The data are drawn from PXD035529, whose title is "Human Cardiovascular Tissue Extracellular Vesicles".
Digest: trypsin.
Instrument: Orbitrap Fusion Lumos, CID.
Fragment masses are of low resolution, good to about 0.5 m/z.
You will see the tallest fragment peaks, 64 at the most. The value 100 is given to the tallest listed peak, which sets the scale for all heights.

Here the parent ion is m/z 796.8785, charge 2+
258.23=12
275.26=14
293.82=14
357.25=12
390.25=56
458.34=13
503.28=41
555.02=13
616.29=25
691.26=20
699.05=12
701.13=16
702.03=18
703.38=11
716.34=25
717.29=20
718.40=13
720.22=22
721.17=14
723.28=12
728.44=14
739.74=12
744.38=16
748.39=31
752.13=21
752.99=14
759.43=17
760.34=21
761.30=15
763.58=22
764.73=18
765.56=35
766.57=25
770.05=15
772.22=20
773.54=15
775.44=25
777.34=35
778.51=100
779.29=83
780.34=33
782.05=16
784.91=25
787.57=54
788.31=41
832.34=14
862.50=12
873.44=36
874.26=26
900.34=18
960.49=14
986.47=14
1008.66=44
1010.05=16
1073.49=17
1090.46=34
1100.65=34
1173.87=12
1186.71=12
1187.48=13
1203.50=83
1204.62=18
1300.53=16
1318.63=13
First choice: M(+31.99)EAENLEQLIDQK (highly likely, 85%)
Modifications: dioxidation on M1 | Formula: C65H109N17O27S | Calculated mass: 1591.7400 Da | Backbone bonds with an ion: 8 of 12 | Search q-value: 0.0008 | Protein match: Laminin subunit gamma-1 (LAMC1, P11047) | Location: 1291-1303
Peaks accounted for: b10+ = 1203.50, y3+ = 390.25, precursor-H2O++ = 787.57, y4+ = 503.28, y7+ = 873.44, b9+ = 1090.46, y9+ = 1100.65, y7+ M+1 = 874.26, y5+ = 616.29, b6+ = 720.22, b10+ M+1 = 1204.62, b9-NH3+ = 1073.49, y6+ = 744.38, b11-H2O+ or y11+ = 1300.53, y2+ = 275.26, y8+ = 986.47, b7-NH3+ = 832.34, b11+ = 1318.63